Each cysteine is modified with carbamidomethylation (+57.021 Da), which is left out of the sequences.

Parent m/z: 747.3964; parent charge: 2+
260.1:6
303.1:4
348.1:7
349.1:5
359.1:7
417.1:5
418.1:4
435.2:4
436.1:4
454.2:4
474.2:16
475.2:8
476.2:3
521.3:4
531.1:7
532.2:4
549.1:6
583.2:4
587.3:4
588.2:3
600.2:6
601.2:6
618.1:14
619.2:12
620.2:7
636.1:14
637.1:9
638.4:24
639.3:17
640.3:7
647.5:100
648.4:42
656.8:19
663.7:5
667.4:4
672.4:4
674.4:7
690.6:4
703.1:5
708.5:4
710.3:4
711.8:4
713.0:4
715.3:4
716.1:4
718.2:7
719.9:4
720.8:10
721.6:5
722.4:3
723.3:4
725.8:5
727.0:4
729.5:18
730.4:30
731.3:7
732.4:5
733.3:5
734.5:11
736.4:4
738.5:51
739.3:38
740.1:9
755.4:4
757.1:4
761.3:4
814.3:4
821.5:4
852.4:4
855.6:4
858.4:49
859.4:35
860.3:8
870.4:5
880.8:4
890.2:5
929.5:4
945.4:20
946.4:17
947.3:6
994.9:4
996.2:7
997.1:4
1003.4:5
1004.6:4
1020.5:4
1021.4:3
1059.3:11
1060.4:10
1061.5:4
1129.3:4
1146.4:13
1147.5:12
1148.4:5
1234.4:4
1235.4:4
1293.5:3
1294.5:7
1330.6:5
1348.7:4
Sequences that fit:
  SIFSNSPSSLDVLK [secure, 99%]
Mods: none
Molecular formula: C66H108N16O23
Monoisotopic mass: 1492.7773 Da
Intensity explained: 45%
Backbone bonds with an ion: 11 of 13
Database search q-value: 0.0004
Precursor neutral mass: 1492.778 Da
Stretches of unproven order: S1-I2, L13-K14
Matched peaks:
260.1: y2
348.1: b3
359.1: y3
417.1: b4-H2O
435.2: b4
474.2: y4
531.1: b5-H2O
549.1: b5
587.3: y5
618.1: b6-H2O
636.1: b6
638.4: y12-H2O++
647.5: y12++
674.4: y6
715.3: b7-H2O
716.1: b7-NH3
738.5: parent-H2O++
761.3: y7
858.4: y8
859.4: y8 isotope
890.2: b9-NH3
945.4: y9
1003.4: b10-NH3
1059.3: y10
1146.4: y11
1234.4: b12
1293.5: y12
1330.6: b13-NH3

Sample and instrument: Digestion: trypsin. Fragmented using CID. Fragment masses are of low resolution, good to about 0.5 m/z.